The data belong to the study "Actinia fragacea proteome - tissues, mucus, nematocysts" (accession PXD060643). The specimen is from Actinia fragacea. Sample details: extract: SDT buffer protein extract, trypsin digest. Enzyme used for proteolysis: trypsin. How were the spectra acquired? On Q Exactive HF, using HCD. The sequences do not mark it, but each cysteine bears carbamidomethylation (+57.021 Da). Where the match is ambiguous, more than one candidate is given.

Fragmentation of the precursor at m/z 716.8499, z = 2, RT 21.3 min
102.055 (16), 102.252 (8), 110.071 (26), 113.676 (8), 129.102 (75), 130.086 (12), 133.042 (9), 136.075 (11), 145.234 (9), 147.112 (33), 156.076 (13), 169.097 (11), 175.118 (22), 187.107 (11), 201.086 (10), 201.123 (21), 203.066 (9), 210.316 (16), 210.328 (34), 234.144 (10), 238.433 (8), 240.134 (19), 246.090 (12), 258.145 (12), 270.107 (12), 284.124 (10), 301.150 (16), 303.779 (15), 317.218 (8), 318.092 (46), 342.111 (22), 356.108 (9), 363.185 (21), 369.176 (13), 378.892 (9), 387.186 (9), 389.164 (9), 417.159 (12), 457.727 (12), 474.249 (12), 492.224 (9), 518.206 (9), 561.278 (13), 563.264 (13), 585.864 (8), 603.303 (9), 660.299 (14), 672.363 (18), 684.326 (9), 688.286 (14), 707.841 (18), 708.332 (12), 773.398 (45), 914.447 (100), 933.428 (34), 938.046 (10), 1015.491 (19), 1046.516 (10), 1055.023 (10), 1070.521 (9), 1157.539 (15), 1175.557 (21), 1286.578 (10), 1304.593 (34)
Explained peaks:
* 147.112 = y1
* 363.185 = y3
* 492.224 = y4
* 563.264 = y5
* 773.398 = y7
* 933.428 = y8
* 1046.516 = y9
* 1175.557 = y10
* 1304.593 = y11
* 258.145 = b2
* 387.186 = b3
* 660.299 = b5
* 1070.521 = b9
* 1157.539 = b10
* 1286.578 = b11
* 129.102 = y1-H2O
* 130.086 = y1-NH3
* 240.134 = b2-H2O
* 369.176 = b3-H2O
* 707.841 = p-H2O++
* 708.332 = p-NH3++
* 417.159 = int AESE
* 102.055 = E immonium
* 133.042 = C(cam) immonium
Possible peptides:
- KEEICPLAESEK	99%
PTMs: only the fixed ones | Calculated mass: 1431.6915 Da | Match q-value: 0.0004 | Protein: Uncharacterized protein DDB_G0290587-like (LOC116289147, A0A6P8H9N7) | Order taken from the database: P6-L7